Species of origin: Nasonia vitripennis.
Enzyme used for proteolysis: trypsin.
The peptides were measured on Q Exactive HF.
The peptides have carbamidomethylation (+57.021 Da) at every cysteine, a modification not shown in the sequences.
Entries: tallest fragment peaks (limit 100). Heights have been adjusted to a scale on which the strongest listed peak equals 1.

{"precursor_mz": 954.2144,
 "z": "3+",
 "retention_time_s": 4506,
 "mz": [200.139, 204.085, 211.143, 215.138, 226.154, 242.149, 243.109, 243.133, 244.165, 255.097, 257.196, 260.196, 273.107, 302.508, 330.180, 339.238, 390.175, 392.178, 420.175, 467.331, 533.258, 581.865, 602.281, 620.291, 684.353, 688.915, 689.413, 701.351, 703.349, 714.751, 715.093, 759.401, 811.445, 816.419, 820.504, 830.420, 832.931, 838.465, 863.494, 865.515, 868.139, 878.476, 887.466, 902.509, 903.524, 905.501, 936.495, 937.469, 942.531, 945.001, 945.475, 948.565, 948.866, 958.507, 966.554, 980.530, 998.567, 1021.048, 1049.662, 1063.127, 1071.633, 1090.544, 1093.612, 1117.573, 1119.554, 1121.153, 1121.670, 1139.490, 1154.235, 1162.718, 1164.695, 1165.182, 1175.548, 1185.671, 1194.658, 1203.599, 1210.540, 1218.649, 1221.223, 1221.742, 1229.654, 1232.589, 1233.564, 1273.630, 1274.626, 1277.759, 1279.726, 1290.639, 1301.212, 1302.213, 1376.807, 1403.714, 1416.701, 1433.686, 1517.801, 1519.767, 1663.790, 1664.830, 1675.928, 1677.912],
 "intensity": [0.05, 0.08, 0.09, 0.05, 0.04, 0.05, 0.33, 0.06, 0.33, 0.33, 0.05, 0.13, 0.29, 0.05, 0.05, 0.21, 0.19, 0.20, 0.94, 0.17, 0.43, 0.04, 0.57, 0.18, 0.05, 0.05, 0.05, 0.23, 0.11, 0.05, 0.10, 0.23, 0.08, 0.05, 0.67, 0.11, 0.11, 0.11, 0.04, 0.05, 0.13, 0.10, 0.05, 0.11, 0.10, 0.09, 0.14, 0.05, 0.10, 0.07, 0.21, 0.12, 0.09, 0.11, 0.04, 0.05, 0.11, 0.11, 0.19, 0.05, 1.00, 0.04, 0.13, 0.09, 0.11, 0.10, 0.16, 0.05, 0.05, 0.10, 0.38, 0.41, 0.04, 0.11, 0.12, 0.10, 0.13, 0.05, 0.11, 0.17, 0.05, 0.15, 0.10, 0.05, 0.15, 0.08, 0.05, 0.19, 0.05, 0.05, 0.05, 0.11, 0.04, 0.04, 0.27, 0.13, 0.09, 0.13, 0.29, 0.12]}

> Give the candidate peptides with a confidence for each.
(ac)-TEFISVPLKKPSDVDITKPLHNVIK, confident

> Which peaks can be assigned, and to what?
211.143 = internal PL, 215.138 = internal IT, 226.154 = internal KP, 255.097 = b2-H2O+, 257.196 = internal KK, 260.196 = y2+, 273.107 = b2+, 339.238 = internal PLK, 392.178 = a3+, 420.175 = b3+, 467.331 = internal PLKK, 533.258 = b4+, 581.865 = y10++, 602.281 = b5-H2O+, 620.291 = b5+, 688.915 = y12++, 689.413 = y12++ iso1, 701.351 = b6-H2O+, 816.419 = b7+, 820.504 = y7+, 838.465 = y15++, 902.509 = y16++, 966.554 = y17++, 1021.048 = b18++, 1049.662 = y9+, 1063.127 = y19-NH3++, 1071.633 = y19++, 1121.153 = y20++, 1162.718 = y10+, 1164.695 = y21++, 1185.671 = b10+, 1194.658 = b21++, 1221.223 = y22++, 1277.759 = y11+, 1301.212 = b23++, 1376.807 = y12+, 1675.928 = y15+

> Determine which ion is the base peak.
The signal at m/z 1071.633 corresponds to y19++, namely the last 19 residues (PLKKPSDVDITKPLHNVIK), charge 2+.

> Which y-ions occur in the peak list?
y2, y7, y9, y10, y11, y12, y15, y16, y17, y19, y20, y21 and y22.